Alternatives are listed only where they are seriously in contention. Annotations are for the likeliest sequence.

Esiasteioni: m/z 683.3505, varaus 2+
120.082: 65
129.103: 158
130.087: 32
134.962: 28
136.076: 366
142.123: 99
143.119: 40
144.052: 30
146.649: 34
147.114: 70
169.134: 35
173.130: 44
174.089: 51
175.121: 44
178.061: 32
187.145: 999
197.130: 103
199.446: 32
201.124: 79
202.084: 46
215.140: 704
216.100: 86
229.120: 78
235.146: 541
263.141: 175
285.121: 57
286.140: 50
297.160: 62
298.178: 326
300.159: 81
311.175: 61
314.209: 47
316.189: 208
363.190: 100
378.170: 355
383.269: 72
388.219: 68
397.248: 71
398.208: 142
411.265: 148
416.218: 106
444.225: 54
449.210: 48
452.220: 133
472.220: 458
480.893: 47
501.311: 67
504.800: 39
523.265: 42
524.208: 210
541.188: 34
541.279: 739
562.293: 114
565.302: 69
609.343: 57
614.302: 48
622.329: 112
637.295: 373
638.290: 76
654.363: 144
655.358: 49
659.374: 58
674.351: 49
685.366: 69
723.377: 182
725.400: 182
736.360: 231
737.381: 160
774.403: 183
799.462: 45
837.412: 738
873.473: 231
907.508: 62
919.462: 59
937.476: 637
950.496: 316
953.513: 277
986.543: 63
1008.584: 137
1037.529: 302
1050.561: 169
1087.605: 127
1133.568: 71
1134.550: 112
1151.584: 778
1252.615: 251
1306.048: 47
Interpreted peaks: y1 at 147.114 | y3 at 363.190 | y4 at 524.208 | y5 at 637.295 | y6 at 736.360 | y7 at 837.412 | y8 at 950.496 | y9 at 1037.529 | y10 at 1151.584 | y11 at 1252.615 | b2 at 215.140 | b4 at 416.218 | y1-H2O at 129.103 | y1-NH3 at 130.087 | y10-H2O at 1133.568 | y10-NH3 at 1134.550 | b2-H2O at 197.130 | b3-H2O at 311.175 | b4-H2O at 398.208 | a2 at 187.145 | parent-H2O 2+ at 674.351 | internal LTV at 314.209
Candidates:
#1 ITNSLTVLC(cm)SEK: high
Calculated mass: 1364.6857 Da
Error: +0.5 ppm
Share of listed intensity explained: 41%
Cleavages seen: 10 of 11
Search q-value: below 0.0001
Order not shown by the fragments: S10-E11

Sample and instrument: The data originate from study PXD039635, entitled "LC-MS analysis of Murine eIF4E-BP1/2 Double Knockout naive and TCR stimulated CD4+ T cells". Organism of origin: Mus musculus. The sample: material: CD4+ T cells. Cleavage enzyme: trypsin. Note that the instrument was Orbitrap Fusion.